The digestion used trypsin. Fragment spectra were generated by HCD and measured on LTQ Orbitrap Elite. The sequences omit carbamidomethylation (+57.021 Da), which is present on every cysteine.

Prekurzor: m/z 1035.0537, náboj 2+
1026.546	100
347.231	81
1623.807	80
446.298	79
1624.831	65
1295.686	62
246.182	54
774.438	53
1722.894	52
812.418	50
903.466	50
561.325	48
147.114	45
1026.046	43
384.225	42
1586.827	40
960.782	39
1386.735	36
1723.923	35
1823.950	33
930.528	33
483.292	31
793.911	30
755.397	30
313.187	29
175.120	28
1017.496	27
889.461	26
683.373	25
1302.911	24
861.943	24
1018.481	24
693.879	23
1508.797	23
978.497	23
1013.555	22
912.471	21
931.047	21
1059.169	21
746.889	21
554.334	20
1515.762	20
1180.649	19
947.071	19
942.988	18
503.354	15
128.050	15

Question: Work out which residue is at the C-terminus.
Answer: K, lysine.

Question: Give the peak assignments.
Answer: 147.114 is y_1, 246.182 is y_2, 313.187 is b_3, 347.231 is y_3, 384.225 is b_4, 446.298 is y_4, 483.292 is b_5, 554.334 is b_6, 561.325 is y_5, 683.373 is b_7, 693.879 is y_13++, 774.438 is y_7, 793.911 is y_15++, 812.418 is b_16++, 861.943 is b_17++, 889.461 is y_8, 903.466 is b_18-H2O++, 912.471 is b_18++, 942.988 is y_18++, 978.497 is y_19++, 1026.046 is precursor-H2O++, 1026.546 is precursor-NH3++, 1180.649 is b_12, 1295.686 is b_13, 1386.735 is y_13, 1508.797 is b_15, 1515.762 is y_14, 1586.827 is y_15, 1623.807 is b_16, 1722.894 is b_17, 1823.950 is b_18

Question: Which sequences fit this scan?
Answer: LAQAVAEGANRVDNVDVTVK
ID confidence: 99%

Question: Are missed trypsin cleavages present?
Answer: It contains 1, located after R11.

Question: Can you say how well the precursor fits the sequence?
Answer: Calculated m/z 1035.0529 implies an error of +0.8 ppm.